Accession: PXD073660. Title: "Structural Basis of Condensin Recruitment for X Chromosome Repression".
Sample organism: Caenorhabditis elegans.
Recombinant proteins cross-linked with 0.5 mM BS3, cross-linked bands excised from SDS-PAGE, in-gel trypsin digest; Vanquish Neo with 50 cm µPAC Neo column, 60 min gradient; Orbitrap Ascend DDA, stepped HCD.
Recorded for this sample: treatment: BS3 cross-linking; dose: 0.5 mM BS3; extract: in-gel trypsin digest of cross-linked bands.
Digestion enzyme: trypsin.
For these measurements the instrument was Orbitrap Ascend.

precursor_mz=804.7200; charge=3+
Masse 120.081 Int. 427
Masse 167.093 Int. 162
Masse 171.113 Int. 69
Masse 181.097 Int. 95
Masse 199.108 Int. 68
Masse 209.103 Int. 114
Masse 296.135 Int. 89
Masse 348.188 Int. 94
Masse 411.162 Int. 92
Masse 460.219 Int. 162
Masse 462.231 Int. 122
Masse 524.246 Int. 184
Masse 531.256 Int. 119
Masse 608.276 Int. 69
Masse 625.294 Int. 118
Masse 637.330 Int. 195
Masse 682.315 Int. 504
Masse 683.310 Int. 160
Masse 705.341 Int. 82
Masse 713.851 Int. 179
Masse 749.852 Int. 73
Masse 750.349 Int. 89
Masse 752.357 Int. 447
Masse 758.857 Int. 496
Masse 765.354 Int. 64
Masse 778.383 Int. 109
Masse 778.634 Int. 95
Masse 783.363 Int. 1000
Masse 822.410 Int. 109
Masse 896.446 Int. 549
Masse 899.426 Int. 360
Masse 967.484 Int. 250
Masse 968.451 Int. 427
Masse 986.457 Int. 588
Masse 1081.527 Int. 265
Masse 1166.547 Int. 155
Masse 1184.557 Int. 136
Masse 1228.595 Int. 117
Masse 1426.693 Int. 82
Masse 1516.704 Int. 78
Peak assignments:
- 120.081: immonium F
- 167.093: a1
- 171.113: int PT-28
- 181.097: int PT-18
- 199.108: int PT
- 296.135: b2
- 348.188: y4
- 411.162: b3
- 460.219: int PTFN
- 462.231: y5
- 524.246: b4
- 531.256: int PTFNA
- 625.294: y6
- 637.330: b5
- 682.315: y7
- 705.341: y14-17^2
- 713.851: y14^2
- 749.852: b13-18^2
- 750.349: b13-17^2
- 752.357: b6
- 758.857: b13^2
- 765.354: y8-18
- 783.363: y8
- 896.446: y9
- 899.426: b7
- 967.484: y10
- 968.451: b8-18
- 986.457: b8
- 1081.527: y11
- 1166.547: b10-18
- 1184.557: b10
- 1228.595: y12
- 1426.693: y14
- 1516.704: b13
Proposed peptides: {"H[+57.0215]TDILDFSPTFNAITGYNGSGK": "65%", "anything else": "35%"}